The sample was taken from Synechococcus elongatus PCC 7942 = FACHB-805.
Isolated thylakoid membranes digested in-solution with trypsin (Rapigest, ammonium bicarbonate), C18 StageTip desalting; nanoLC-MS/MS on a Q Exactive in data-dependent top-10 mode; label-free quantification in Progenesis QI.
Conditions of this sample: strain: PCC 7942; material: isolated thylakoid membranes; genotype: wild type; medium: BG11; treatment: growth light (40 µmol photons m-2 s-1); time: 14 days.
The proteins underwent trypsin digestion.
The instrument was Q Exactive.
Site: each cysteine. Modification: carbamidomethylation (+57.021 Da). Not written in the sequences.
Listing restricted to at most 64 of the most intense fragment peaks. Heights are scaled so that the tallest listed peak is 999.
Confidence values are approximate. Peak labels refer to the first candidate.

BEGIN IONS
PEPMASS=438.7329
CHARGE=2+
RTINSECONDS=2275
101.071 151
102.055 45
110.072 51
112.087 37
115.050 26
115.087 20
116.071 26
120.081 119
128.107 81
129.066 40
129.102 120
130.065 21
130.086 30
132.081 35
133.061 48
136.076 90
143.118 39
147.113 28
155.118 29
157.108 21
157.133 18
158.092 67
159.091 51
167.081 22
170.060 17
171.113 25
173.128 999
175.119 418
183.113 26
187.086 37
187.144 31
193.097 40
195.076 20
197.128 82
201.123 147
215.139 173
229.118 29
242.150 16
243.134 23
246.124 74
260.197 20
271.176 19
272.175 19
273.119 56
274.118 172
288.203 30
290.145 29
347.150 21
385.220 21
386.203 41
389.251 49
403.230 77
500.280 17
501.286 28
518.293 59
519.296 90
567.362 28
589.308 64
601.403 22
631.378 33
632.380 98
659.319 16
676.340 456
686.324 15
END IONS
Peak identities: 175.12 y1, 290.15 y2, 403.23 y3, 589.31 y4, 676.34 y5, 201.12 b2, 157.11 y1-H2O, 158.09 y1-NH3, 273.12 y2-NH3, 385.22 y3-H2O, 386.20 y3-NH3, 659.32 y5-NH3, 183.11 b2-H2O, 173.13 a2, 229.12 ID internal, 246.12 SW-CO internal, 274.12 SW internal, 112.09 R-NH3 immonium, 159.09 W immonium
Suggested sequence: TVSWIDR, secure
Modifications: none
Monoisotopic mass: 875.4501 Da
Precursor error: +1.3 ppm
Share of listed intensity explained: 58%